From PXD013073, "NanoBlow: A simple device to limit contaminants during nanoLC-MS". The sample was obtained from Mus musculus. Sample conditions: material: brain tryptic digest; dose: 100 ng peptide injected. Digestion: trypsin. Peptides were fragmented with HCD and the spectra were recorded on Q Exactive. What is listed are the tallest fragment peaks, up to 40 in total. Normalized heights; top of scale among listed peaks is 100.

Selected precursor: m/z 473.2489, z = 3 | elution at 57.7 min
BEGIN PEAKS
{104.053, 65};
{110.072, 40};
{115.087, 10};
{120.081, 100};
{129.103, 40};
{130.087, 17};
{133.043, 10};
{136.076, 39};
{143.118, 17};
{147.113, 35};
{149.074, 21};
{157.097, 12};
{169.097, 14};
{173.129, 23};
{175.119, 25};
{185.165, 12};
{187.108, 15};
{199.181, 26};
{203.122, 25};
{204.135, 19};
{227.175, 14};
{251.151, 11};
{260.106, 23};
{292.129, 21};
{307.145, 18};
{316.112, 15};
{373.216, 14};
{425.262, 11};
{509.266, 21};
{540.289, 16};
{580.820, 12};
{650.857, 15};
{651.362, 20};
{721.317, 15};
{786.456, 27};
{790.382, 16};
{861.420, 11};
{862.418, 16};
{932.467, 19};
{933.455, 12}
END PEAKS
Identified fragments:
immonium M: 104.053
immonium H: 110.072
immonium Y: 136.076
y1: 175.119
b2: 260.106
y3: 425.262
y4: 540.289
y6: 790.382
y7: 861.420
y8: 932.467
Putative peptide: MQLLAASYDLHR (prob. 99%)
Modifications: none; Matched intensity: 30%; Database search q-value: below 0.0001; Neutral mass: 1416.725 Da; Order taken from the database: M1-Q2, S7-Y8, L10-H11